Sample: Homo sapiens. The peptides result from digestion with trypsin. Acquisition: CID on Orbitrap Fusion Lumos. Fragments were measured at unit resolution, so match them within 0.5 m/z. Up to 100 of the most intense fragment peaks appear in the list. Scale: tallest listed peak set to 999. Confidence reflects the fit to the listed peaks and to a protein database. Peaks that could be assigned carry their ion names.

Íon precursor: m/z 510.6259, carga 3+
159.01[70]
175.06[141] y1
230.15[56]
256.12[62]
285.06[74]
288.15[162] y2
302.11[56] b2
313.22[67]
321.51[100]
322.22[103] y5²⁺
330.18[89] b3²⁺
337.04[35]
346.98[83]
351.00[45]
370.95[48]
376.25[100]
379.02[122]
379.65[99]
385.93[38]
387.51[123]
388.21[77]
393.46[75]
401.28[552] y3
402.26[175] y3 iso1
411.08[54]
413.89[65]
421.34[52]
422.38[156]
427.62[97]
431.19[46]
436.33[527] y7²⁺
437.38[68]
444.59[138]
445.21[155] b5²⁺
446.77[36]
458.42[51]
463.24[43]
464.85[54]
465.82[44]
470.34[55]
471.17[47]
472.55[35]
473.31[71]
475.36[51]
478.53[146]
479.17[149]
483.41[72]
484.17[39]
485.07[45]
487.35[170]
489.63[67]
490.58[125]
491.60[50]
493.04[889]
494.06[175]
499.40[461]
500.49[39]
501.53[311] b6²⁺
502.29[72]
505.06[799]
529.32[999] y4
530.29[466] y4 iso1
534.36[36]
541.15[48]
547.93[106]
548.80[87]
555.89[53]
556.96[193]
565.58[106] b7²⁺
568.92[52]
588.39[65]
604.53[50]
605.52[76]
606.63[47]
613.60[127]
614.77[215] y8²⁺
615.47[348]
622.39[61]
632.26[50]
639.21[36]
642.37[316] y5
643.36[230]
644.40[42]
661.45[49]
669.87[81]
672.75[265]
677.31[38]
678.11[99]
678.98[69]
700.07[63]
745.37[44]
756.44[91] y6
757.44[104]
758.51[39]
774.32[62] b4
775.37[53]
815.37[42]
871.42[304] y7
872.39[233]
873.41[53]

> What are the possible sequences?
  WDK[TMT6plex]DNLQILR: 99%

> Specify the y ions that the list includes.
y1, y2, y3, y4, y5, y6, y7 and y8.